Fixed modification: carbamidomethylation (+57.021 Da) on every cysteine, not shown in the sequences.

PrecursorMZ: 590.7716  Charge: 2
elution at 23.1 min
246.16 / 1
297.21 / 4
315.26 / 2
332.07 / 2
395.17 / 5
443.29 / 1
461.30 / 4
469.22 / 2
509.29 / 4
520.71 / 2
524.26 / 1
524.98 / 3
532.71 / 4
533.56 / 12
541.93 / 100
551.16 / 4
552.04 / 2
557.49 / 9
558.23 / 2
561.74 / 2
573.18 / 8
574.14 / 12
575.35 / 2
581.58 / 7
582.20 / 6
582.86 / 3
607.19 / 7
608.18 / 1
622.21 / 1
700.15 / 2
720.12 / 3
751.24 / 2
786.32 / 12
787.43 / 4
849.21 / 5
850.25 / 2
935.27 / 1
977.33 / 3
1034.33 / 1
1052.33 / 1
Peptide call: ARS(+79.97)PDIEQGK
Chance of being right: 0.99
Formula: C45H78N15O20P | Calculated mass: 1179.5285 Da | Bond coverage: 6 of 9 | Neutral mass: 1179.529 Da
Interpreted peaks:
- y3, 332.07
- y4, 461.30
- y5, 574.14
- y7, 786.32
- b3, 395.17
- b5, 607.19
- b6, 720.12
- b7, 849.21
- b8, 977.33
- b9, 1034.33
- b3-H3PO4, 297.21
- b5-H3PO4, 509.29
- b6-H3PO4, 622.21
- b7-H3PO4, 751.24
- precursor-H3PO4^2, 541.93
- b5 M+1, 608.18
- y7 M+1, 787.43
- b7 M+1, 850.25

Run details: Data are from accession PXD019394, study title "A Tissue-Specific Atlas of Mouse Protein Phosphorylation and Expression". The sample analysed here came from Mus musculus. Sample details: run type: fraction series; material: testis; extract: phosphopeptides, SCX-IMAC enrichment; fraction: 10. The peptides result from digestion with trypsin. Which instrument and fragmentation? LTQ Orbitrap and CID. Fragments were measured at unit resolution, so match them within 0.5 m/z.